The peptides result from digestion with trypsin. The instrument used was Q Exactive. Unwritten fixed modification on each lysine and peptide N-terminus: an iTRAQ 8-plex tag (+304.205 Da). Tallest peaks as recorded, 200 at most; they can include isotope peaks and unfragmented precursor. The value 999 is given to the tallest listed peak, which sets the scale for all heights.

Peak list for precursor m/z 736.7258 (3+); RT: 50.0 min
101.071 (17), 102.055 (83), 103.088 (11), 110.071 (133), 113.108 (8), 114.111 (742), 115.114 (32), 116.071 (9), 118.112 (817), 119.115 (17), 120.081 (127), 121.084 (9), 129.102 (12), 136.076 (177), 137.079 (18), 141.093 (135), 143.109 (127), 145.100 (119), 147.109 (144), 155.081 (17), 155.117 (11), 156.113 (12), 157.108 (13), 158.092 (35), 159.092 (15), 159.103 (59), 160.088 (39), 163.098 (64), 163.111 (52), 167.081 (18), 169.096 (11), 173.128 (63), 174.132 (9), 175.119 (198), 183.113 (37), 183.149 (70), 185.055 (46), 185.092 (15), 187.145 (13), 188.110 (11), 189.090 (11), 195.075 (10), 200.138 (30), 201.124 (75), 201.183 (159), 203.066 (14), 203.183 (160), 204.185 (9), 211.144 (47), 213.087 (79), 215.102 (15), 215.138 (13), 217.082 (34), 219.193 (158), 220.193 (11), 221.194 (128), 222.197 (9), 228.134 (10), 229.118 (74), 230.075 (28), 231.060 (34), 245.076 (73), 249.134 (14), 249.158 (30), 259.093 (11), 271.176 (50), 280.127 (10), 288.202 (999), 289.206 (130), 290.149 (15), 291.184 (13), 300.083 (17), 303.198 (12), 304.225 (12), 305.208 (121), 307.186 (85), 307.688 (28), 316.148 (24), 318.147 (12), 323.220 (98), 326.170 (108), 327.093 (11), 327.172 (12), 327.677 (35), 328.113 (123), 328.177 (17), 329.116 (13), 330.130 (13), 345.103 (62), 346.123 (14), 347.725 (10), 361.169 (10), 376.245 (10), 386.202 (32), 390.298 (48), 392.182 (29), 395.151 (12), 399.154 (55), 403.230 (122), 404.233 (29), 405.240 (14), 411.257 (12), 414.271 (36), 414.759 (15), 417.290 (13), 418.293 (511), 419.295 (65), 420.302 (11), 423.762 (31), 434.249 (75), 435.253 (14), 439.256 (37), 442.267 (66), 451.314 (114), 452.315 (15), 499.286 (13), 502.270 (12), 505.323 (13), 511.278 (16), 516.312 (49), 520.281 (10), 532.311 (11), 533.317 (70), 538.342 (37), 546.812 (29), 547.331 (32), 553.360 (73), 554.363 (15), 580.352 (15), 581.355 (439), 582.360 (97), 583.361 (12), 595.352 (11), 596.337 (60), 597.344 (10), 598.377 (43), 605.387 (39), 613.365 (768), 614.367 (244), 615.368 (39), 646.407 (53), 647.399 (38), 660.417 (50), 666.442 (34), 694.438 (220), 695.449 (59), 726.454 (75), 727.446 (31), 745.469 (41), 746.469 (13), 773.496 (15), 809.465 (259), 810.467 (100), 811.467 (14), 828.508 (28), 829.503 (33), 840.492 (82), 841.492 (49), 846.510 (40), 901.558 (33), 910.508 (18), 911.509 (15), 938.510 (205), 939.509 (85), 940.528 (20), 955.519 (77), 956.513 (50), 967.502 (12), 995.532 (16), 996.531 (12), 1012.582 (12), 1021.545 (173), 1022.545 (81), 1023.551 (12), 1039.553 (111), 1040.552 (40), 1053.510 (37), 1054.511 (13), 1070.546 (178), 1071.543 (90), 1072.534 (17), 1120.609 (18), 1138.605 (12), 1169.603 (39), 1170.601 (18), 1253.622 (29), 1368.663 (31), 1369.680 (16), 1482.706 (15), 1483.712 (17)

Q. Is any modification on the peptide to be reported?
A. Yes, the peptide carries deamidation on N8 and deamidation on N14.

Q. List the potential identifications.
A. LYIDETVN[+0.9840]DNIPLN[+0.9840]LR - confident, 99%

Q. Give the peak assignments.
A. y1 175.119 | y2 288.202 | y3 403.230 | y4 516.312 | y5 613.365 | y5^2+ 307.186 | y6 726.454 | y7 840.492 | y8 955.519 | y9 1070.546 | y10 1169.603 | b1 418.293 | b2 581.355 | b3 694.438 | b4 809.465 | b5 938.510 | b6 1039.553 | b9 1368.663 | b10 1482.706 | y1-H2O 157.108 | y1-NH3 158.092 | y2-NH3 271.176 | y3-NH3 386.202 | y4-NH3 499.286 | y5-NH3 596.337 | y9-NH3 1053.510 | y11-NH3 1253.622 | b6-H2O 1021.545 | b7-H2O 1120.609 | a1 390.298 | a2 553.360 | a3 666.442 | int(TV-CO) 173.128 | int(TV-H2O) 183.113 | int(IP-CO) 183.149 | int(NI-CO) 200.138 | int(TV) 201.124 | int(N[+0.9840]D-CO) 203.066 | int(IP) 211.144 | int(VN[+0.9840]) 215.102 | int(DE-CO) 217.082 | int(NI) 228.134 | int(ID) 229.118 | int(DN) 230.075 | int(N[+0.9840]D) 231.060 | int(DE) 245.076 | int(TVN[+0.9840]) 316.148 | int(PLN[+0.9840]) 326.170 | int(DET-H2O) 328.113 | int(VN[+0.9840]D) 330.130 | int(N[+0.9840]DN) 345.103 | int(DET) 346.123 | int(YID) 392.182 | int(IPLN[+0.9840]) 439.256 | imm(E) 102.055 | imm(Y) 136.076 | reporter 113.108 | reporter 114.111 | reporter 115.114 | reporter 118.112 | reporter 119.115 | imm(Y) 13C 137.079 | int(TV-CO) 13C 174.132 | y2 13C 289.206 | y5^2+ 13C 307.688 | int(PLN[+0.9840]) 13C 327.172 | int(DET-H2O) 13C 329.116 | y3 13C 404.233 | y3 13C2 405.240 | b1 13C 419.295 | b1 13C2 420.302 | a2 13C 554.363 | b2 13C 582.360 | b2 13C2 583.361 | y5-NH3 13C 597.344 | y5 13C 614.367 | y5 13C2 615.368 | b4 13C 810.467 | b4 13C2 811.467 | y7 13C 841.492 | b5 13C 939.509 | b6-H2O 13C 1022.545 | b6-H2O 13C2 1023.551 | b6 13C 1040.552 | y9-NH3 13C 1054.511 | y9 13C 1071.543 | y10 13C 1170.601 | b10 13C 1483.712